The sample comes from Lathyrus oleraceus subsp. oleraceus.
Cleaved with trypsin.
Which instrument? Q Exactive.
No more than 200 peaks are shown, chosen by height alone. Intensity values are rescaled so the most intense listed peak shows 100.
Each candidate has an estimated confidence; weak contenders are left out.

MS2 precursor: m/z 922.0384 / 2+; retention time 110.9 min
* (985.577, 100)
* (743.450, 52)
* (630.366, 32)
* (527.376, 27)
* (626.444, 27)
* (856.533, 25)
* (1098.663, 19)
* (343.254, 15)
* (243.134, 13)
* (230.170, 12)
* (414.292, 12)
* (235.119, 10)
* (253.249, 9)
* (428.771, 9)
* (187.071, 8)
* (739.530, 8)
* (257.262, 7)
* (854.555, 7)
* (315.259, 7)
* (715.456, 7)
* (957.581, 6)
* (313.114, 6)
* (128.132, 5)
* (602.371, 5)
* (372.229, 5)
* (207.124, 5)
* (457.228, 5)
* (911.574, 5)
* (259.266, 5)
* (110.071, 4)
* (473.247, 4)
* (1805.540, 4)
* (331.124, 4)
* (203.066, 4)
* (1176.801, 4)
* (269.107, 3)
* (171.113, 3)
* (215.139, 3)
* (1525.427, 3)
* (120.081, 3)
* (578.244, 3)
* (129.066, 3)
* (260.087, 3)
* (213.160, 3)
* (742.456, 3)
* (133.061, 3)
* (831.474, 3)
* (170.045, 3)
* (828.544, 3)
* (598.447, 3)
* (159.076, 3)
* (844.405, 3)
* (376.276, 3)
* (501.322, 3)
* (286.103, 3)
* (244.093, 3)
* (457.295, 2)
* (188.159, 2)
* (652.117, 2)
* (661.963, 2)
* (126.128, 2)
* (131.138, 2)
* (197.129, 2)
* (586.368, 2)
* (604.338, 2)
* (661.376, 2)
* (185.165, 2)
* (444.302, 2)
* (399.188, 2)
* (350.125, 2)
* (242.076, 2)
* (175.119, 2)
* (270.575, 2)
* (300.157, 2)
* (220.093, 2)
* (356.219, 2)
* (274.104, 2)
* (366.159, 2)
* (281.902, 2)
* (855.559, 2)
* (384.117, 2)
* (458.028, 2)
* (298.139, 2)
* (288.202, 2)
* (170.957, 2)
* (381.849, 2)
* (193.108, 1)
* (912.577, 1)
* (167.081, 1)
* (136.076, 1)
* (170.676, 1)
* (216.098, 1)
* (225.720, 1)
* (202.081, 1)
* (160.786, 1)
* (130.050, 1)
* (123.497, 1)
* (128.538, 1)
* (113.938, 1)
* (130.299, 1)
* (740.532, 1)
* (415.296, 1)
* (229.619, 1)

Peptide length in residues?
16 residues long.

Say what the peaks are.
343.254: b1; 444.302: b2; 501.322: b3; 630.366: b4; 743.450: b5; 856.533: b6; 985.577: b7; 1098.663: b8; 315.259: a1; 602.371: a4; 715.456: a5; 828.544: a6; 957.581: a7; 129.066: int AG; 159.076: int TG; 171.113: int VA; 185.165: int IV-CO; 187.071: int GE; 203.066: int SD; 213.160: int IV; 215.139: int EI-CO; 216.098: int AGS; 242.076: int GSD-H2O; 243.134: int EI; 260.087: int GSD; 274.104: int SDA; 300.157: int GEI; 331.124: int AGSD; 356.219: int EIL; 230.170: intact tag; 126.128: reporter ion; 128.132: reporter ion; 131.138: reporter ion

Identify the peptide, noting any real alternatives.
#1 [+229.1629]-ITGEILEIVAGSDALI - very high

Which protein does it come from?
F-ATPase gamma subunit (KIW84_014895, A0A9D5BP16, Pisum sativum), residues 359 to 374.

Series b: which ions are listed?
b1, b2, b3, b4, b5, b6, b7 and b8.